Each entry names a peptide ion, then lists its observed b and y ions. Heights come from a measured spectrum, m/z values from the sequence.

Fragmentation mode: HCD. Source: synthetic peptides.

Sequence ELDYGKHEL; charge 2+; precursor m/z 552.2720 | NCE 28
[132.102:60] "y_1+"
[243.134:509] "b_2+"
[261.145:50] "y_2+"
[292.164:10] "y_5++"
[358.161:150] "b_3+"
[373.695:310] "y_6++"
[398.203:410] "y_3+"
[422.203:70] "b_7++"
[431.209:340] "y_7++"
[486.725:519] "b_8++"
[487.751:250] "y_8++"
[521.224:10] "b_4+"
[526.298:90] "y_4+"
[583.320:490] "y_5+"
[746.383:480] "y_6+"
[861.410:999] "y_7+"
[972.442:80] "b_8+"
[974.494:40] "y_8+"

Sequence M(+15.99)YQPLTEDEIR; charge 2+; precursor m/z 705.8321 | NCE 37
[175.119:120] "y_1+"
[288.203:160] "y_2+"
[311.106:150] "b_2+"
[417.246:150] "y_3+"
[439.165:190] "b_3+"
[486.753:10] "y_8++"
[532.273:90] "y_4+"
[661.315:60] "y_5+"
[762.363:140] "y_6+"
[875.447:90] "y_7+"
[972.500:999] "y_8+"
[1100.558:60] "y_9+"
[1263.622:20] "y_10+"

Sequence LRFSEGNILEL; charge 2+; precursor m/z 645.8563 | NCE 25
[132.102:80] "y_1+"
[261.145:220] "y_2+"
[270.192:30] "b_2+"
[374.229:120] "y_3+"
[402.704:90] "b_7++"
[459.246:360] "b_8++"
[487.313:10] "y_4+"
[504.293:20] "b_4+"
[515.788:240] "b_9++"
[580.309:240] "b_10++"
[589.314:10] "y_10++"
[633.336:50] "b_5+"
[690.357:20] "b_6+"
[804.400:410] "b_7+"
[917.484:999] "b_8+"
[1030.568:879] "b_9+"
[1159.611:190] "b_10+"

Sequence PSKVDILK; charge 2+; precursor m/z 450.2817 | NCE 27
[147.113:519] "y_1+"
[185.092:220] "b_2+"
[260.197:140] "y_2+"
[313.187:120] "b_3+"
[320.687:60] "b_6++"
[358.239:80] "y_6++"
[373.281:260] "y_3+"
[377.229:30] "b_7++"
[401.755:210] "y_7++"
[412.255:70] "b_4+"
[488.308:110] "y_4+"
[527.282:240] "b_5+"
[587.376:350] "y_5+"
[640.366:260] "b_6+"
[715.471:519] "y_6+"
[753.451:300] "b_7+"
[802.503:999] "y_7+"

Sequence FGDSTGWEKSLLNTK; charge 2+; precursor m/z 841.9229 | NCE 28
[147.113:166] "y_1+"
[248.160:500] "y_2+"
[320.124:333] "b_3+"
[362.203:666] "y_3+"
[475.287:333] "y_4+"
[638.848:333] "y_11++"
[675.404:500] "y_6+"
[682.364:999] "y_12++"
[739.878:333] "y_13++"
[768.389:500] "y_14++"
[768.870:333] "b_14++"
[803.499:500] "y_7+"
[880.347:166] "b_8+"
[932.541:666] "y_8+"
[1118.620:333] "y_9+"
[1175.642:833] "y_10+"
[1208.558:166] "b_11+"
[1276.690:166] "y_11+"
[1321.642:333] "b_12+"
[1435.685:166] "b_13+"

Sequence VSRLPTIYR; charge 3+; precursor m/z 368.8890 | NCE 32
[175.119:240] "y_1+"
[228.650:20] "b_4++"
[277.176:20] "b_5++"
[325.187:40] "y_5++"
[338.182:260] "y_2+"
[343.209:180] "b_3+"
[451.266:250] "y_3+"
[456.293:150] "b_4+"
[459.780:60] "y_7++"
[503.296:999] "y_8++"
[552.314:150] "y_4+"
[649.367:160] "y_5+"
[654.393:50] "b_6+"
[762.451:60] "y_6+"

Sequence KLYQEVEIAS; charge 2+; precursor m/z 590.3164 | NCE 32
[106.050:150] "y_1+"
[177.087:230] "y_2+"
[242.186:20] "b_2+"
[290.171:30] "y_3+"
[331.679:30] "b_5++"
[381.213:20] "b_6++"
[405.250:30] "b_3+"
[445.735:30] "b_7++"
[533.308:30] "b_4+"
[662.351:230] "b_5+"
[761.419:240] "b_6+"
[890.462:999] "b_7+"
[1003.546:320] "b_8+"
[1074.583:20] "b_9+"

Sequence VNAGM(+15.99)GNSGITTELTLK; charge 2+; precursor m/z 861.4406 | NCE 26
[147.113:160] "y_1+"
[214.119:330] "b_2+"
[260.197:210] "y_2+"
[285.156:200] "b_3+"
[342.177:100] "b_4+"
[361.245:320] "y_3+"
[474.329:190] "y_4+"
[489.213:210] "b_5+"
[546.234:50] "b_6+"
[603.371:170] "y_5+"
[660.277:140] "b_7+"
[690.856:100] "y_13++"
[704.419:230] "y_6+"
[719.366:350] "y_14++"
[747.309:110] "b_8+"
[754.885:999] "y_15++"
[804.331:20] "b_9+"
[805.467:689] "y_7+"
[811.906:330] "y_16++"
[917.415:140] "b_10+"
[918.551:140] "y_8+"
[975.572:539] "y_9+"
[1018.462:40] "b_11+"
[1062.604:480] "y_10+"
[1176.647:180] "y_11+"
[1233.668:619] "y_12+"
[1248.552:20] "b_13+"
[1361.637:60] "b_14+"
[1380.704:110] "y_13+"
[1437.725:240] "y_14+"
[1462.684:40] "b_15+"
[1508.762:110] "y_15+"

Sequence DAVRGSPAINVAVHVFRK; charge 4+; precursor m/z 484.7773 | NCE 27
[147.113:80] "y_1+"
[187.071:60] "b_2+"
[286.140:30] "b_3+"
[293.651:90] "b_6++"
[342.177:150] "b_7++"
[343.708:70] "y_5++"
[357.214:50] "y_9+++"
[377.696:110] "b_8++"
[393.243:40] "y_6++"
[394.908:80] "y_10+++"
[428.761:260] "y_7++"
[434.238:40] "b_9++"
[450.282:60] "y_3+"
[450.938:280] "y_12+++"
[478.295:250] "y_8++"
[491.259:30] "b_10++"
[499.262:10] "b_5+"
[535.317:999] "y_9++"
[540.793:140] "b_11++"
[549.351:60] "y_4+"
[550.990:60] "y_15+++"
[584.013:310] "y_16+++"
[586.294:280] "b_6+"
[591.859:519] "y_10++"
[597.332:70] "b_17+++"
[607.692:40] "y_17+++"
[627.378:160] "y_11++"
[675.904:130] "y_12++"
[686.410:100] "y_5+"
[754.384:579] "b_8+"
[785.478:50] "y_6+"
[856.515:80] "y_7+"
[867.468:50] "b_9+"
[981.511:20] "b_10+"

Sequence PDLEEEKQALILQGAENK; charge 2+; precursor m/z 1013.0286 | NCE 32
[147.113:60] "y_1+"
[213.087:370] "b_2+"
[261.156:490] "y_2+"
[326.171:340] "b_3+"
[390.198:200] "y_3+"
[455.214:420] "b_4+"
[461.235:100] "y_4+"
[518.257:619] "y_5+"
[584.256:380] "b_5+"
[646.315:400] "y_6+"
[713.299:370] "b_6+"
[759.400:999] "y_7+"
[841.394:270] "b_7+"
[872.484:430] "y_8+"
[906.989:210] "y_16++"
[969.452:310] "b_8+"
[985.568:290] "y_9+"
[1040.490:270] "b_9+"
[1056.605:320] "y_10+"
[1153.573:290] "b_10+"
[1184.663:250] "y_11+"
[1266.658:300] "b_11+"
[1312.758:230] "y_12+"
[1379.742:150] "b_12+"

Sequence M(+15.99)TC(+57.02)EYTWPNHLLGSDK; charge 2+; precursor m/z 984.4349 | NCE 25
[249.090:60] "b_2+"
[262.140:30] "y_2+"
[349.172:40] "y_3+"
[406.193:240] "y_4+"
[409.121:50] "b_3+"
[519.277:150] "y_5+"
[538.164:200] "b_4+"
[632.361:70] "y_6+"
[701.227:130] "b_5+"
[802.275:150] "b_6+"
[860.393:170] "y_14++"
[911.382:50] "b_15++"
[980.516:999] "y_9+"
[1166.595:280] "y_10+"
[1267.643:260] "y_11+"
[1430.706:40] "y_12+"
[1562.677:60] "b_12+"